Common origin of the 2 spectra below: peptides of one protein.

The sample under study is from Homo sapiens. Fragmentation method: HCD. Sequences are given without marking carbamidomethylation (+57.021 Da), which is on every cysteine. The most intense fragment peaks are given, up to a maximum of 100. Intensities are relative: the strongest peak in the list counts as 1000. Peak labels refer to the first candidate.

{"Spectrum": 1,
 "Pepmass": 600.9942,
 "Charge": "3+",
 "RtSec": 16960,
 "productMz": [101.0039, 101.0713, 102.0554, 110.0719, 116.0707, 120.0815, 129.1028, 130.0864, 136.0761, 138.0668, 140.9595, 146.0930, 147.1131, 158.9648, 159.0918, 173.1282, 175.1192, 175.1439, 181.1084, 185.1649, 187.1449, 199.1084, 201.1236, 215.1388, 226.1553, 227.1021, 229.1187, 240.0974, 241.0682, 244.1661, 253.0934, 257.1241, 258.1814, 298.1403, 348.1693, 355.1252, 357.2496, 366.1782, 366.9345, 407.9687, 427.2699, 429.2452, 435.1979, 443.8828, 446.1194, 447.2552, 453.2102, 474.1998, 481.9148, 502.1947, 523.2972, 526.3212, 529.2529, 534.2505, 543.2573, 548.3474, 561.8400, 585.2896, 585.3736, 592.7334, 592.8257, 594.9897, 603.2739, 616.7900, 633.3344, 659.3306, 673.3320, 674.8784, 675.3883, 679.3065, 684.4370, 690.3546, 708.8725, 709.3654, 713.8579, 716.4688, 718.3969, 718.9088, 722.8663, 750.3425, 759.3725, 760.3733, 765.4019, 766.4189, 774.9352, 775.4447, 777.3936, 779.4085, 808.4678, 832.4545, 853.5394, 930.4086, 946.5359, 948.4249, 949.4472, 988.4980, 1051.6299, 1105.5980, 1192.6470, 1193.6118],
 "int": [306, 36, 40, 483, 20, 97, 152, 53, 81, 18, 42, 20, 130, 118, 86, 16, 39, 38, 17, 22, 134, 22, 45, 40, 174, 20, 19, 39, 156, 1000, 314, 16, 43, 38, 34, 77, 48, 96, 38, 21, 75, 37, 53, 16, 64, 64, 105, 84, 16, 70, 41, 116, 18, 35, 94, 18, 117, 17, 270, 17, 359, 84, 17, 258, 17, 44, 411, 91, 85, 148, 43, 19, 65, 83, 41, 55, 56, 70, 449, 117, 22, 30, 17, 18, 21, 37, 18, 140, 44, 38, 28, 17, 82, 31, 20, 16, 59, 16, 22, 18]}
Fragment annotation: y1 (147.1131), y2 (244.1661), y3 (357.2496), y6 (716.4688), y7 (853.5394), y7++ (427.2699), y9 (1051.6299), y9++ (526.3212), y10++ (561.8400), y12++ (674.8784), y13++ (718.3969), y14++ (774.9352), y15++ (832.4545), b2 (253.0934), b3 (366.1782), b4 (453.2102), b6 (679.3065), b7 (750.3425), b10++ (543.2573), b11++ (616.7900), b12++ (673.3320), b13++ (722.8663), b14++ (779.4085), y1-H2O (129.1028), y1-NH3 (130.0864), y2-H2O (226.1553), b3-H2O (348.1693), b4-H2O (435.1979), b10-H2O++ (534.2505), b13-H2O++ (713.8579), prec-H2O+++ (594.9897), int(IS-CO) (173.1282), int(PT) (199.1084), int(IS) (201.1236), int(PQ[+0.9840]) (227.1021), int(DI) (229.1187), int(PQ[+0.9840]A) (298.1403), imm. H (110.0719), imm. F (120.0815)
Possible identities:
  HDISPQ[+0.9840]APTHFLVIPK | almost certain, 99%

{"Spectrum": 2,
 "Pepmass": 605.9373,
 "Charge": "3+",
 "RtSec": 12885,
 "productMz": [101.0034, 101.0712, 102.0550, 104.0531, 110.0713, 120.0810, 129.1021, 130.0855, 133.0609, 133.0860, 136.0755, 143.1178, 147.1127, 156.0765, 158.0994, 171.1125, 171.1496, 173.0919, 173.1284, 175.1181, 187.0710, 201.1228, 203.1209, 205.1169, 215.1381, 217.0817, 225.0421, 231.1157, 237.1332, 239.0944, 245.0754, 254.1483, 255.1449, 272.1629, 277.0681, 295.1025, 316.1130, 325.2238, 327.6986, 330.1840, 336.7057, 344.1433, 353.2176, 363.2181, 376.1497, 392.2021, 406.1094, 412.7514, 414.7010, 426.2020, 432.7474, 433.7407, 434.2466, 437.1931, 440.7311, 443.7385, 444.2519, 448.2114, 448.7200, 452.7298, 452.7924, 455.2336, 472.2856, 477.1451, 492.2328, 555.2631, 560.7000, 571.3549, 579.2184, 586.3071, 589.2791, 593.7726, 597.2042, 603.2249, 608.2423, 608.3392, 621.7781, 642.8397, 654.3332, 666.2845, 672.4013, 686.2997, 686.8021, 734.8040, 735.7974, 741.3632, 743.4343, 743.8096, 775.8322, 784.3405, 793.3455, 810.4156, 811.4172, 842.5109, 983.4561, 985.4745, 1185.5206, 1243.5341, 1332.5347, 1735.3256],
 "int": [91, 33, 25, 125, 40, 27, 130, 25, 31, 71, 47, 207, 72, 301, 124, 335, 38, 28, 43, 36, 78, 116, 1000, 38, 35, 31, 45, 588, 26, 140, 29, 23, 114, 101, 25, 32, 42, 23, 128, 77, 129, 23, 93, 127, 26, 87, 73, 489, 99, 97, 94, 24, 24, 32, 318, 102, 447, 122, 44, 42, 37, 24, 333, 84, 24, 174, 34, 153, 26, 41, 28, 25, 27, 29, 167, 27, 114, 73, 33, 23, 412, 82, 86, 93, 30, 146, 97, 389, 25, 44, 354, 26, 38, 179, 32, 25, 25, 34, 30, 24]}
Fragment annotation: y1 (156.0765), y2 (255.1449), y3 (392.2021), y4 (555.2631), y5 (654.3332), y6 (741.3632), y9 (983.4561), y9++ (492.2328), y11 (1185.5206), y12++ (621.7781), y13++ (686.2997), y14++ (743.8096), y15++ (793.3455), b2 (231.1157), b3 (330.1840), y2-H2O (237.1332), y14-H2O++ (734.8040), y15-H2O++ (784.3405), b13-H2O (1243.5341), a2 (203.1209), int(VN[+0.9840]E) (344.1433), imm. Q (101.0712), imm. E (102.0550), imm. M (104.0531), imm. H (110.0713), imm. Y (136.0755), y13++ 13C (686.8021)
Possible identities:
  MVVN[+0.9840]EGSDGGQSVYHVH | almost certain, 99%

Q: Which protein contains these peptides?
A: Adenosine 5'-monophosphoramidase HINT1 (HINT1, P49773).

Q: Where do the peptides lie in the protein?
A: HDISPQAPTHFLVIPK (42-57), MVVNEGSDGGQSVYHVH (96-112).

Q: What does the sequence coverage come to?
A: Out of 126 residues, 33; that is 26%.